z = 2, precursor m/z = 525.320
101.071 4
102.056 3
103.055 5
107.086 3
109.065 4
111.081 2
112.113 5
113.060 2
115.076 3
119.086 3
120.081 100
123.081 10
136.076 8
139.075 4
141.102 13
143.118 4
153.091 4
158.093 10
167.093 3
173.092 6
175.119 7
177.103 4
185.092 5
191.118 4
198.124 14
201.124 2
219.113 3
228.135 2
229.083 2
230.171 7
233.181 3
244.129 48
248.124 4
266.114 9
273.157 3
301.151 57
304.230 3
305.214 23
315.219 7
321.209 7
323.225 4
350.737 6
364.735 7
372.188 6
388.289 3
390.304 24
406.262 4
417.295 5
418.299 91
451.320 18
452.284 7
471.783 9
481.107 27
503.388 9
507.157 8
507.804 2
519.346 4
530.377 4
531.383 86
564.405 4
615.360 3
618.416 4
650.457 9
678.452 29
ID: (+304.21)-LIFAGGAP (0.90)
Mods: a TMTpro tag on the N-terminus; Calculated monoisotopic mass: 1048.6242 Da; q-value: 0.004; Observed mass: 1048.625 Da; Termini: one end was not made by the enzyme; Stretches of unproven order: G6-P8
Fragment annotation:
101.071 4 n/a
102.056 3 n/a
103.055 5 n/a
107.086 3 n/a
109.065 4 n/a
111.081 2 n/a
112.113 5 n/a
113.060 2 n/a
115.076 3 n/a
119.086 3 n/a
120.081 100 imm(F)
123.081 10 n/a
136.076 8 n/a
139.075 4 n/a
141.102 13 n/a
143.118 4 n/a
153.091 4 n/a
158.093 10 n/a
167.093 3 n/a
173.092 6 n/a
175.119 7 n/a
177.103 4 n/a
185.092 5 n/a
191.118 4 internal-FA-CO
198.124 14 n/a
201.124 2 n/a
219.113 3 internal-FA
228.135 2 n/a
229.083 2 n/a
230.171 7 n/a
233.181 3 n/a
244.129 48 y3
248.124 4 n/a
266.114 9 n/a
273.157 3 n/a
301.151 57 y4
304.230 3 n/a
305.214 23 whole tag
315.219 7 n/a
321.209 7 n/a
323.225 4 n/a
350.737 6 n/a
364.735 7 n/a
372.188 6 y5
388.289 3 n/a
390.304 24 a1
406.262 4 n/a
417.295 5 n/a
418.299 91 b1
451.320 18 n/a
452.284 7 n/a
471.783 9 n/a
481.107 27 n/a
503.388 9 a2
507.157 8 n/a
507.804 2 n/a
519.346 4 n/a
530.377 4 n/a
531.383 86 b2
564.405 4 n/a
615.360 3 n/a
618.416 4 n/a
650.457 9 a3
678.452 29 b3

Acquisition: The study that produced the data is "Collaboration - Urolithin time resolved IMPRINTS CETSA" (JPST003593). Sampled organism(s): Homo sapiens. HEK293 cells treated, heat-challenged (IMPRINTS-CETSA), soluble proteins digested, TMT16-labelled, pooled and fractionated offline; fractions analysed by LC-MS/MS on a Q Exactive. Sample details: strain: HEK293; material: cells; fraction: 18. The proteins had been digested by trypsin. How were the spectra acquired? On Q Exactive, using HCD.